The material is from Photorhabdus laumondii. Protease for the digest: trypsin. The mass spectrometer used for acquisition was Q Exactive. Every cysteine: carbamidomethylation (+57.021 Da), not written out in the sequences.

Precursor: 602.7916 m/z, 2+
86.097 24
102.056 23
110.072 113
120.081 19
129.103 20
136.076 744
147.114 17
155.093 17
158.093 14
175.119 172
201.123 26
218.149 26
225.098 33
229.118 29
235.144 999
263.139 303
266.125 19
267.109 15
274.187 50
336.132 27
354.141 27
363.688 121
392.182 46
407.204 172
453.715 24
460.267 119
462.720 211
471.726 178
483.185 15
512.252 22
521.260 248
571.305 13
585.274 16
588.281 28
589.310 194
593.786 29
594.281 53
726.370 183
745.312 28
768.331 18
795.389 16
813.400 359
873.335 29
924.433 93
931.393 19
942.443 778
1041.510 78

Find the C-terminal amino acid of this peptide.
Arginine (R).

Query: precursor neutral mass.
1203.569 Da. Working: subtract the proton mass 1.00728 from the m/z, then multiply by 2.

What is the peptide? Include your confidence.
YVESHEWVR [99%]

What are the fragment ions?
102.056  imm(E)
110.072  imm(H)
136.076  imm(Y)
158.093  y1-NH3
175.119  y1
201.123  int(VE-CO)
225.098  int(SH)
229.118  int(VE)
235.144  a2
263.139  b2
267.109  int(HE)
274.187  y2
336.132  int(ESH-H2O)
354.141  int(ESH)
363.688  y5²⁺
392.182  b3
407.204  y6²⁺
460.267  y3
462.720  y7-H2O²⁺
471.726  y7²⁺
483.185  int(ESHE)
512.252  y8-H2O²⁺
521.260  y8²⁺
571.305  y4-H2O
589.310  y4
593.786  parent-H2O²⁺
594.281  parent-NH3²⁺
726.370  y5
745.312  b6
795.389  y6-H2O
813.400  y6
924.433  y7-H2O
931.393  b7
942.443  y7
1041.510  y8

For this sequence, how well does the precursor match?
From the calculated m/z, 602.7909, an error of +1.1 ppm follows.

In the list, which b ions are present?
b2, b3, b6 and b7.

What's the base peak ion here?
The ion a2 gives the peak at m/z 235.144; it corresponds to the first 2 residues (YV), charge 1+, minus CO.